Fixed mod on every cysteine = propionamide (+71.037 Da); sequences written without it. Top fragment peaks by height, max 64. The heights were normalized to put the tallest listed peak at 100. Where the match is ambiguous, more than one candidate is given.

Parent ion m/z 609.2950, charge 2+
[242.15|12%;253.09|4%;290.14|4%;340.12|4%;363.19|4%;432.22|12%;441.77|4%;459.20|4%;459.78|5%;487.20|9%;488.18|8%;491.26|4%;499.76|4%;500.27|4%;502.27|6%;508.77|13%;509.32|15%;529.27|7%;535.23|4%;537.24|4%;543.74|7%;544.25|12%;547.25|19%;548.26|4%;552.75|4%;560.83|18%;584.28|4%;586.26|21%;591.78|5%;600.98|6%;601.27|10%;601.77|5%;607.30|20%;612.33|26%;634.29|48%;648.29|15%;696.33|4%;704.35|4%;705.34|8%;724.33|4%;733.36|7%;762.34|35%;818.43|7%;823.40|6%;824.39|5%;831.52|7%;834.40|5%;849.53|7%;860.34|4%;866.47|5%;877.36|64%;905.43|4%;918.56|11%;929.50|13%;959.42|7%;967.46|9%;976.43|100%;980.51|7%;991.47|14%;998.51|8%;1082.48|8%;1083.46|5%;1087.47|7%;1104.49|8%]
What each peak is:
- 432.22: y(4)
- 547.25: y(5)
- 648.29: y(6)
- 762.34: y(7)
- 877.36: y(8)
- 976.43: y(9)
- 1104.49: y(10)
- 552.75: y(10)^2+
- 860.34: y(8)-NH3
- 1087.47: y(10)-NH3
- 543.74: y(10)-H2O^2+
Putative IDs:
#1 IQVDNTDAEGR | 99%
Modifications: none | Molecular formula: C48H80N16O21 | Error: +5.8 ppm | Matched intensity: 38% | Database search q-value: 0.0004 | Protein match: Cytosol aminopeptidase (LAP3, P28838) | Position in protein: 358-368 | Taxon: Homo sapiens | Precursor neutral mass: 1216.575 Da | Cleavage: one end was not made by the enzyme | Order taken from the database: A8-R11

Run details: The biological material was derived from Homo sapiens. Conditions of this sample: material: cerebral cortex; clinical group: Alzheimer disease; extract: sarkosyl-insoluble fraction. The enzyme used for digestion was trypsin. The instrument in this experiment was timsTOF Pro.